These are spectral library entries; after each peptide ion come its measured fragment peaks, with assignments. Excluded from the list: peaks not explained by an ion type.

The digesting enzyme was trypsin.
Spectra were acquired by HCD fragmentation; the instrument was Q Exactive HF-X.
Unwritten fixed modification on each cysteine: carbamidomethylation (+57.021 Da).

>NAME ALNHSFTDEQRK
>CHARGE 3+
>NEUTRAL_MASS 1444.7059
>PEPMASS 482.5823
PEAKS
> (102.057 12) <immonium E>
> (110.073 67) <immonium H>
> (120.083 22) <immonium F>
> (129.104 97) <y1-18>
> (129.115 5) <immonium R>
> (130.089 30) <y1-17>
> (147.115 36) <y1>
> (157.136 100) <a2>
> (185.131 30) <b2>
> (216.143 8) <y3^2+>
> (224.117 7) <int(NH-28)>
> (225.101 11) <int(HS)>
> (228.138 8) <int(LN)>
> (252.113 45) <int(NH)>
> (271.660 36) <y4-18^2+>
> (280.666 20) <y4^2+>
> (303.220 6) <y2>
> (338.178 8) <y5^2+>
> (339.147 9) <int(NHS)>
> (383.192 9) <y9^3+>
> (388.703 8) <y6^2+>
> (408.241 11) <a4>
> (421.210 11) <y10^3+>
> (431.279 26) <y3>
> (436.234 7) <b4>
> (476.579 16) <p-18^3+>
> (476.908 30) <p-17^3+>
> (505.758 19) <y8^2+>
> (523.271 12) <b5>
> (560.324 25) <y4>
> (565.283 11) <y9-18^2+>
> (574.287 35) <y9^2+>
> (622.305 9) <y10-18^2+>
> (622.798 26) <y10-17^2+>
> (631.308 54) <y10^2+>
> (652.325 9) <b6-18>
> (658.329 7) <y5-17>
> (670.341 11) <b6>
> (675.351 33) <y5>
> (687.853 11) <y11^2+>
> (776.400 17) <y6>
> (886.413 6) <b8>
> (923.477 16) <y7>
> (1010.506 27) <y8>
P(correct): 0.99

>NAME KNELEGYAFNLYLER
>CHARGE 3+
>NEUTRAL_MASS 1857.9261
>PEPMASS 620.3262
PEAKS
> (102.057 3) <immonium E>
> (120.083 100) <immonium F>
> (136.078 65) <immonium Y>
> (175.122 18) <y1>
> (191.121 6) <int(AF-28)>
> (193.100 5) <int(GY-28)>
> (200.142 8) <int(NL-28)>
> (219.116 3) <int(AF)>
> (221.095 2) <int(GY)>
> (228.138 6) <int(NL)>
> (243.141 2) <b4^2+>
> (249.163 6) <int(LY-28)>
> (262.122 12) <int(FN)>
> (277.161 4) <int(LY)>
> (287.139 2) <y2-17>
> (292.134 2) <int(GYA)>
> (304.166 9) <y2>
> (347.208 2) <y5^2+>
> (357.184 2) <int(NEL)>
> (375.208 9) <int(FNL)>
> (391.200 4) <int(NLY)>
> (400.226 2) <y3-17>
> (417.252 33) <y3>
> (485.279 4) <b4>
> (580.317 62) <y4>
> (614.322 6) <b5>
> (653.330 3) <b6-18>
> (671.345 16) <b6>
> (693.403 27) <y5>
> (790.421 10) <y6-17>
> (806.412 2) <a7>
> (807.446 37) <y6>
> (816.403 2) <b7-18>
> (817.392 3) <b7-17>
> (834.411 18) <b7>
> (877.453 3) <a8>
> (887.438 3) <b8-18>
> (905.448 28) <b8>
> (937.490 10) <y7-17>
> (954.518 15) <y7>
> (1008.530 5) <y8-17>
> (1025.560 6) <y8>
> (1052.520 7) <b9>
> (1166.568 7) <b10>
P(correct): 0.99

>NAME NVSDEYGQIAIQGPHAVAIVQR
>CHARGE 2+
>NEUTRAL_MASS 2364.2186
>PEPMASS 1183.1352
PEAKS
> (175.121 37) <y1>
> (186.126 16) <a2>
> (214.122 16) <b2>
> (303.182 31) <y2>
> (332.116 8) <int(SDE)>
> (349.155 7) <int(YGQ)>
> (402.252 50) <y3>
> (416.184 9) <b4>
> (462.243 6) <int(YGQI)>
> (495.180 6) <int(SDEY)>
> (515.337 24) <y4>
> (528.201 7) <b5-17>
> (545.226 20) <b5>
> (586.376 57) <y5>
> (685.445 32) <y6>
> (690.287 4) <b6-18>
> (691.269 8) <b6-17>
> (708.293 17) <b6>
> (736.951 7) <y14^2+>
> (756.486 24) <y7>
> (765.316 7) <b7>
> (800.979 5) <y15^2+>
> (829.492 16) <y16^2+>
> (875.370 5) <b8-18>
> (876.347 11) <b8-17>
> (893.376 24) <b8>
> (911.025 14) <y17^2+>
> (967.037 6) <y18-17^2+>
> (975.538 25) <y18^2+>
> (978.470 4) <a9>
> (988.444 5) <b9-18>
> (989.436 15) <b9-17>
> (990.607 35) <y9>
> (1006.463 28) <b9>
> (1033.056 7) <y19^2+>
> (1047.620 100) <y10>
> (1060.478 11) <b10-17>
> (1076.575 18) <y20^2+>
> (1077.079 28) <y20^2+ isotope>
> (1077.509 27) <b10>
> (1158.657 12) <y11-17>
> (1174.628 54) <p-17^2+>
> (1190.583 11) <b11>
> (1288.767 44) <y12>
> (1318.645 7) <b12>
> (1359.805 84) <y13>
> (1472.890 25) <y14>
> (1600.949 5) <y15>
> (1601.948 5) <y15 isotope>
> (1657.977 18) <y16>
> (1680.814 7) <b16>
> (1779.901 8) <b17>
> (1821.036 5) <y17>
P(correct): 0.99

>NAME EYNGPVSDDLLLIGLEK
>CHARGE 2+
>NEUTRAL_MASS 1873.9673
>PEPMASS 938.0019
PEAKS
> (102.057 22) <a1>
> (129.104 26) <y1-18>
> (130.088 26) <y1-17>
> (136.078 48) <immonium Y>
> (147.115 56) <y1>
> (265.122 38) <a2>
> (275.105 20) <b2-18>
> (276.159 17) <y2>
> (293.117 17) <b2>
> (300.160 41) <int(GLE)>
> (389.149 25) <b3-18>
> (446.174 31) <b4-18>
> (446.267 100) <y4>
> (559.355 42) <y5>
> (672.440 34) <y6>
> (706.415 26) <y13^2+>
> (785.523 20) <y7>
> (1013.638 19) <y9>
> (1128.668 26) <y10>
> (1215.700 90) <y11>
> (1411.823 31) <y13>
> (1468.846 27) <y14>
P(correct): 0.99

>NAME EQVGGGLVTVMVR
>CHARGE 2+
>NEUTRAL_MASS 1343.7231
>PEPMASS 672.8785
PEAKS
> (102.057 20) <a1>
> (175.122 18) <y1>
> (228.137 6) <int(GGL)>
> (230.119 6) <a2>
> (240.101 71) <b2-18>
> (241.083 12) <b2-17>
> (257.164 6) <y2-17>
> (258.112 69) <b2>
> (274.192 5) <y2>
> (285.160 7) <int(QVG)>
> (339.171 18) <b3-18>
> (357.182 7) <b3>
> (405.234 19) <y3>
> (429.254 6) <y8-17^2+>
> (453.216 7) <b5-18>
> (504.303 10) <y4>
> (510.237 22) <b6-18>
> (605.353 42) <y5>
> (623.325 7) <b7-18>
> (704.422 41) <y6>
> (817.512 12) <y7>
> (874.529 17) <y8>
> (931.553 27) <y9>
> (988.574 100) <y10>
> (1087.644 56) <y11>
P(correct): 0.99